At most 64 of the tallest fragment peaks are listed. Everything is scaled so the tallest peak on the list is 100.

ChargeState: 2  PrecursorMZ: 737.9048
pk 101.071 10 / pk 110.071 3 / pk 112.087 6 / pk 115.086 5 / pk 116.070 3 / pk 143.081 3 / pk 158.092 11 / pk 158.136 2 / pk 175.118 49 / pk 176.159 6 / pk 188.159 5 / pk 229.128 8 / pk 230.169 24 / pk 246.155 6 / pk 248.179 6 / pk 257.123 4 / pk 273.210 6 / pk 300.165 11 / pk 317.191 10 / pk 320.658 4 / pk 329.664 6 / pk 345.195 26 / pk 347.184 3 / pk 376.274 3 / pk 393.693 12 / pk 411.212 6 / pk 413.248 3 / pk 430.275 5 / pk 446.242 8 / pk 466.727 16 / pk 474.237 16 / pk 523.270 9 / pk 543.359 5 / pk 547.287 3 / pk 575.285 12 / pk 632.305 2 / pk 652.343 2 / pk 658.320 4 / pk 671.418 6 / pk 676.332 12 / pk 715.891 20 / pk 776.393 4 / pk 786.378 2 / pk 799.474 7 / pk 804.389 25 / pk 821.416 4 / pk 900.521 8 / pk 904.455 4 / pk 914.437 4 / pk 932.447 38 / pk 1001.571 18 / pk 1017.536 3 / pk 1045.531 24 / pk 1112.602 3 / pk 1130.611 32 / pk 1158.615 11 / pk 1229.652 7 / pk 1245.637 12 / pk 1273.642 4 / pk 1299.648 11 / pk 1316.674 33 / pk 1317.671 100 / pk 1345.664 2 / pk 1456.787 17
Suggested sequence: (tmt)-DETTQQLIAAR (confidence 99%)
Precursor mass error: -2.7 ppm
Intensity explained: 60%
Bonds covered: 10 of 10
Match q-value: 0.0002
From protein: Enoyl-CoA delta isomerase 1, mitochondrial (NEMVEDRAFT_v1g202352, A7RUH9)
Position in protein: 284-294
Neutral mass: 1473.795 Da
Stretches of unproven order: none
Fragment ions:
pk 101.071 10 <imm Q> / pk 110.071 3 <none> / pk 112.087 6 <imm R-NH3> / pk 115.086 5 <AA-CO internal> / pk 116.070 3 <none> / pk 143.081 3 <AA internal> / pk 158.092 11 <y1-NH3> / pk 158.136 2 <none> / pk 175.118 49 <y1> / pk 176.159 6 <none> / pk 188.159 5 <none> / pk 229.128 8 <y2-NH3> / pk 230.169 24 <whole tag> / pk 246.155 6 <y2> / pk 248.179 6 <none> / pk 257.123 4 <QQ internal> / pk 273.210 6 <none> / pk 300.165 11 <y3-NH3> / pk 317.191 10 <y3> / pk 320.658 4 <none> / pk 329.664 6 <none> / pk 345.195 26 <b1> / pk 347.184 3 <none> / pk 376.274 3 <none> / pk 393.693 12 <none> / pk 411.212 6 <none> / pk 413.248 3 <y4-NH3> / pk 430.275 5 <y4> / pk 446.242 8 <a2> / pk 466.727 16 <none> / pk 474.237 16 <b2> / pk 523.270 9 <none> / pk 543.359 5 <y5> / pk 547.287 3 <a3> / pk 575.285 12 <b3> / pk 632.305 2 <none> / pk 652.343 2 <none> / pk 658.320 4 <b4-H2O> / pk 671.418 6 <y6> / pk 676.332 12 <b4> / pk 715.891 20 <none> / pk 776.393 4 <a5> / pk 786.378 2 <b5-H2O> / pk 799.474 7 <y7> / pk 804.389 25 <b5> / pk 821.416 4 <none> / pk 900.521 8 <y8> / pk 904.455 4 <a6> / pk 914.437 4 <b6-H2O> / pk 932.447 38 <b6> / pk 1001.571 18 <y9> / pk 1017.536 3 <a7> / pk 1045.531 24 <b7> / pk 1112.602 3 <y10-H2O> / pk 1130.611 32 <y10> / pk 1158.615 11 <b8> / pk 1229.652 7 <b9> / pk 1245.637 12 <none> / pk 1273.642 4 <none> / pk 1299.648 11 <none> / pk 1316.674 33 <none> / pk 1317.671 100 <none> / pk 1345.664 2 <none> / pk 1456.787 17 <none>

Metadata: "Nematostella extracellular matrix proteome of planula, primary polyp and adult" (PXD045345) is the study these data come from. This sample is of Nematostella vectensis origin. Recorded for this sample: material: decellularized mesoglea (extracellular matrix). Digestion: trypsin. Acquisition was done on Q Exactive.